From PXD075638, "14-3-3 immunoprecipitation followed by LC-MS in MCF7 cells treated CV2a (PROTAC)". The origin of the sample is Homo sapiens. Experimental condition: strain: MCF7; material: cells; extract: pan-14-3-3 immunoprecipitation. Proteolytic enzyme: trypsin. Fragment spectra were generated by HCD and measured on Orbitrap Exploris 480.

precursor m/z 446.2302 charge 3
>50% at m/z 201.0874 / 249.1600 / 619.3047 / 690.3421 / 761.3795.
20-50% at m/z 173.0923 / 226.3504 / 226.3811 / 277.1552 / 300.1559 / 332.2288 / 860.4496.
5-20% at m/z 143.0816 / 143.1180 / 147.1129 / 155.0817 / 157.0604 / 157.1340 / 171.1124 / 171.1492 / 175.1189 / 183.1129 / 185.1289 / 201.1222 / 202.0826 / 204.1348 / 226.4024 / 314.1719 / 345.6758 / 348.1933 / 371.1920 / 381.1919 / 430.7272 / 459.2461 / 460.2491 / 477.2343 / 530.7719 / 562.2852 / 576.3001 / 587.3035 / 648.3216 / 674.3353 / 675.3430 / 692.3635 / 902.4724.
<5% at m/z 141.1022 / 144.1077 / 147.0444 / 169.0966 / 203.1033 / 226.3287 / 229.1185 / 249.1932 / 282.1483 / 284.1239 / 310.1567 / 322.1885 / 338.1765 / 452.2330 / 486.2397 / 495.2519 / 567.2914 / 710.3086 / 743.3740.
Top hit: YLAEVAAGDDK[+57.0215]K, moderate, 65%; YLAEVAAGDDKK[+57.0215], very low, 10%; other, very low, 25%
The doubt is over which residue is modified.
Neutral mass: 1335.669 Da
Fragment assignments, taking the likeliest candidate: 143.08 (int AA), 143.12 (int VA-CO), 147.11 (y1), 157.13 (int LA-CO), 171.11 (int VA), 173.09 (int AE-CO), 185.13 (int LA), 201.09 (int AE), 201.12 (int EV-CO), 229.12 (int EV), 249.16 (a2), 277.16 (b2), 300.16 (int AEV), 310.16 (y5^2), 314.17 (int LAE), 332.23 (y2), 345.68 (y6^2), 348.19 (b3), 371.19 (int AEVA), 381.19 (y7^2), 430.73 (y8^2), 477.23 (b4), 486.24 (y9-H2O^2), 495.25 (y9^2), 530.77 (y10^2), 562.29 (y4), 576.30 (b5), 587.30 (y11^2), 619.30 (y5), 690.34 (y6), 743.37 (y7-H2O), 761.38 (y7), 860.45 (y8)